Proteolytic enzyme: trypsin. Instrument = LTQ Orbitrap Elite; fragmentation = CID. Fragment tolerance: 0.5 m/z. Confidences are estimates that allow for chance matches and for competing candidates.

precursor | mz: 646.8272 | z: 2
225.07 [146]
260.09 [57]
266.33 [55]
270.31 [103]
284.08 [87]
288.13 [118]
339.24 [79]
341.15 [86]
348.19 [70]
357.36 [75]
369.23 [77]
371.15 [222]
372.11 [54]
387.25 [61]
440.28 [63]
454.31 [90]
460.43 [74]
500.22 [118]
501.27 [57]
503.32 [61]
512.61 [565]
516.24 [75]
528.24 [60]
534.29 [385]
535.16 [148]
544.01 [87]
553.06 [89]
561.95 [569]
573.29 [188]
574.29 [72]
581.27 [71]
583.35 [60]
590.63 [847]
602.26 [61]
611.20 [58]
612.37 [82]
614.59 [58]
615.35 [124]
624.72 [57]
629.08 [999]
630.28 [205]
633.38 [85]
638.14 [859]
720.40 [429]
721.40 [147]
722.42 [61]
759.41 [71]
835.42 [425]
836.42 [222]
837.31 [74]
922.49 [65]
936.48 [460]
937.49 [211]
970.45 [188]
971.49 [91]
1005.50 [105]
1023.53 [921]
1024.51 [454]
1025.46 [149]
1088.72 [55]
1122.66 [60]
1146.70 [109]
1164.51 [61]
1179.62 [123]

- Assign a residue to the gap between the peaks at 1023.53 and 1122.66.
  Gap: 99.13 | Match: valine (V) | Residue mass: 99.07

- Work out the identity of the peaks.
  284.08: y2 +HK, 371.15: y3 +S, 534.29: y4 +Y, 633.38: y5 +V, 720.40: y6 +S, 835.42: y7 +D, 936.48: y8 +T, 1023.53: y9 +S, 512.61: y9 2+, 1122.66: y10 +V, 561.95: y10 2+, 1179.62: y11 +G, 590.63: y11 2+, 270.31: b3 +IGV, 357.36: b4 +S, 573.29: b6 +TD, 759.41: b8 +SV, 922.49: b9 +Y, 1146.70: b11 +SH, 516.24: y4-H2O, 615.35: y5-H2O, 1005.50: y9-H2O, 581.27: y11-H2O 2+, 339.24: b4-H2O, 440.28: b5-H2O, 638.14: prec-H2O 2+, 372.11: y3 isotope, 535.16: y4 isotope, 574.29: b6 isotope, 721.40: y6 isotope, 836.42: y7 isotope, 937.49: y8 isotope, 1024.51: y9 isotope

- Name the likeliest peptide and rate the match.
  IGVSTDSVYSHK
Est. probability: 99%
Alternatives: none close

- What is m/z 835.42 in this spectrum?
  That's y7 at m/z 835.42, in other words the last 7 residues (DSVYSHK), charge 1+.